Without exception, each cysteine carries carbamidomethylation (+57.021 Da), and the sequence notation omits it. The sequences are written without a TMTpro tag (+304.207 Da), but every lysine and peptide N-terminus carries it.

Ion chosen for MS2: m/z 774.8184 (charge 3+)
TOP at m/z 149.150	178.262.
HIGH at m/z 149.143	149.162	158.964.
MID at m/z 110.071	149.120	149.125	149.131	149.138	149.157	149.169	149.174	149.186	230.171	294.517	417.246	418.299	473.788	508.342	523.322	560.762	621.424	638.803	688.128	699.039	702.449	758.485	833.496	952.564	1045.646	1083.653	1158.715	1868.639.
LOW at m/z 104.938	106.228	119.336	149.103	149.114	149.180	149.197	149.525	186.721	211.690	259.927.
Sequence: LLGNMIVIVLGHHLGK
Certainty: very high
Elemental formula: C95[13C]14H186N24[15N]4O24S
Monoisotopic mass: 2321.4267 Da
Mass error: +2.9 ppm
Share of listed intensity explained: 21%
Bond coverage: 9 of 15
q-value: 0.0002
Measured neutral mass: 2321.433 Da
What each peak is: 508.342 y2, 621.424 y3, 758.485 y4, 952.564 y6, 418.299 b1, 702.449 b4, 833.496 b5, 1045.646 b7, 1158.715 b8, 110.071 imm H

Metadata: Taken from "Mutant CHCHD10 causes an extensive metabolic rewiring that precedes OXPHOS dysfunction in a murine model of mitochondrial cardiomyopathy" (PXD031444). Material from Mus musculus was analysed. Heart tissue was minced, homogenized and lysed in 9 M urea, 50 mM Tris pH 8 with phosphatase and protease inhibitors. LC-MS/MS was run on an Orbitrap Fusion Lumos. Conditions of this sample: material: heart. Cleavage enzyme: trypsin. MS instrument: Orbitrap Fusion Lumos | fragmentation: HCD.